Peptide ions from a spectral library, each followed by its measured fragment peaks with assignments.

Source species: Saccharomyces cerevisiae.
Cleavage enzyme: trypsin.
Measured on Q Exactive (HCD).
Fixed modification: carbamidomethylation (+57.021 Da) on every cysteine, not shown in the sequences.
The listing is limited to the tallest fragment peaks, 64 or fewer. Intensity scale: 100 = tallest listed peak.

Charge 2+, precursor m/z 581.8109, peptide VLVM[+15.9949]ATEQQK
84.082[9] immonium K-NH3;
86.097[37] immonium L/I;
92.017[14];
129.103[18] y1-H2O;
130.086[4] y1-NH3;
136.076[16];
147.113[9] y1;
160.042[10];
166.087[15];
178.054[14];
183.114[3];
185.165[95] a2;
207.113[11];
212.041[9];
213.160[100] b2;
219.081[4] internal-M[+15.9949]A;
230.085[3];
235.107[12];
247.111[16] internal-VM[+15.9949];
257.160[4] y2-H2O;
258.145[6] y2-NH3;
275.172[6] y2;
312.229[17] b3;
318.148[5] internal-VM[+15.9949]A;
360.197[5] internal-LVM[+15.9949];
371.190[4];
385.222[4] y3-H2O;
386.205[5] y3-NH3;
394.200[6] y7-CH4SO^2;
403.230[7] y3;
417.693[4];
426.199[15] y7^2;
443.736[14] y8-CH4SO^2;
459.261[5] b4;
463.720[4];
464.222[4];
466.730[4] y8-H2O^2;
475.735[52] y8^2;
498.241[5];
514.258[4] y4-H2O;
532.275[14] y4;
549.811[10] prec-CH4SO^2;
550.320[3];
572.808[3] prec-H2O^2;
609.820[4];
627.287[6];
628.288[7];
633.322[23] y5;
659.351[5];
704.356[56] y6;
740.357[4];
742.378[3] b7-H2O;
760.392[3] b7;
787.395[23] y7-CH4SO;
833.369[4];
851.393[71] y7;
855.392[4];
856.398[7];
886.465[20] y8-CH4SO;
887.457[8];
926.425[6];
927.441[7];
950.462[48] y8;
1063.535[7]
Probability: 99%

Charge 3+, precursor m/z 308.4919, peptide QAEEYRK
70.066[38];
72.082[99];
84.045[60] immonium E-H2O;
84.082[73] immonium K-NH3;
86.097[100];
96.879[11];
101.072[16] a1;
102.056[43] immonium E;
110.072[8];
129.103[50] y1-H2O;
130.087[22] y1-NH3;
131.082[9];
136.076[30] immonium Y;
143.118[7];
147.113[31] y1;
155.082[71];
157.134[9];
171.149[8];
173.093[8];
175.120[18];
182.093[12] b2-H2O;
183.077[27] b2-NH3;
185.166[10];
218.868[10];
233.642[47] y3^2;
241.082[9];
258.130[7];
258.864[27];
263.044[18];
263.079[8];
276.875[20];
286.188[7] y2-NH3;
289.158[37] y4-H2O^2;
290.890[25];
296.485[10];
296.813[9];
298.164[7] y4^2;
302.488[86] prec-H2O^3;
303.215[12] y2;
311.135[9] b3-H2O;
326.911[9];
333.185[7];
339.186[9];
344.674[14];
353.639[8];
353.680[96] y5-H2O^2;
362.688[18] y5^2;
380.188[15];
389.180[23] b6^2;
393.722[9];
397.210[7];
398.204[24] y6^2;
429.241[11];
438.249[9];
453.720[11];
454.221[12];
466.278[23] y3;
503.278[15];
504.246[8];
508.275[8];
508.777[9];
517.280[16];
578.261[8] internal-EEYR;
595.321[13] y4
Probability: 99%

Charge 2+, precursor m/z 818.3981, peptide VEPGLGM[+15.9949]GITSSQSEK
147.112[2] y1;
149.480[1];
155.082[2] internal-PG;
159.371[1];
173.127[1];
176.020[1];
178.053[4];
201.124[3] a2;
229.118[3] b2;
232.848[1];
244.166[5];
363.185[2] y3;
400.197[3];
596.778[2];
627.310[1] y12^2;
648.103[2];
665.312[3] y6;
672.343[11] y14-CH4SO^2;
686.342[3];
686.842[3];
695.341[4] y14-H2O^2;
704.344[100] y14^2;
722.350[3];
766.359[4] y7;
772.264[2];
800.387[2];
809.884[2] prec-NH3^2;
936.467[2] y9;
944.380[1];
1019.468[2];
1075.609[2];
1140.521[5] y11;
1261.570[2];
1407.679[5] y14
Probability: 99%